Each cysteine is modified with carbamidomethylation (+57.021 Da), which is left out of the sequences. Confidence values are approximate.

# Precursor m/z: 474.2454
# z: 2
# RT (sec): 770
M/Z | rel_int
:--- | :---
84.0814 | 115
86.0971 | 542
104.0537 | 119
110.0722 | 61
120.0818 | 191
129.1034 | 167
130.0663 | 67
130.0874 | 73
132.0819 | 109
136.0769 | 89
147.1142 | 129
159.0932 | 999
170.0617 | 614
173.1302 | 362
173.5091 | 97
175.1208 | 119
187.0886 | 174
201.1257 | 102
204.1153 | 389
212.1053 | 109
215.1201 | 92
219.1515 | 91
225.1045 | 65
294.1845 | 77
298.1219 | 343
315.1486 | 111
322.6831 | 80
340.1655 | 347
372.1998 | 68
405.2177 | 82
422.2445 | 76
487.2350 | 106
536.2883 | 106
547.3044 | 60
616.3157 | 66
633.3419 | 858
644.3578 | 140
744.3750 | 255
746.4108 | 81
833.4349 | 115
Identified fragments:
m/z 147.1142: y(1) +K
m/z 294.1845: y(2) +F
m/z 422.2445: y(3) +Q
m/z 536.2883: y(4) +N
m/z 633.3419: y(5) +P
m/z 315.1486: b(2) +WQ
m/z 129.1034: y(1)-H2O
m/z 130.0874: y(1)-NH3
m/z 405.2177: y(3)-NH3
m/z 616.3157: y(5)-NH3
m/z 744.3750: y(6)-NH3
m/z 298.1219: b(2)-NH3
m/z 212.1053: int. PN
m/z 340.1655: int. QPN
m/z 487.2350: int. PNQF
m/z 84.0814: imm K-NH3
m/z 120.0818: imm F
m/z 159.0932: imm W
Proposed sequence: WQPNQFK
Confidence: 0.99
Elemental formula: C45H62N12O11
Monoisotopic mass: 946.4661 Da
Error: +10.7 ppm
Intensity explained: 54%
Protein match: NADH-cytochrome b5 reductase 2 (MCR1, P36060)
Protein positions: 154-160
Taxon: Saccharomyces cerevisiae
Observed mass: 946.476 Da
Residues the ladder does not order: W1-Q2

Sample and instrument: Organism of origin: Saccharomyces cerevisiae. Sample details: method: nano C18 LC, Orbitrap Fusion DDA, label-free. The protease here was trypsin. The fragments were produced by HCD.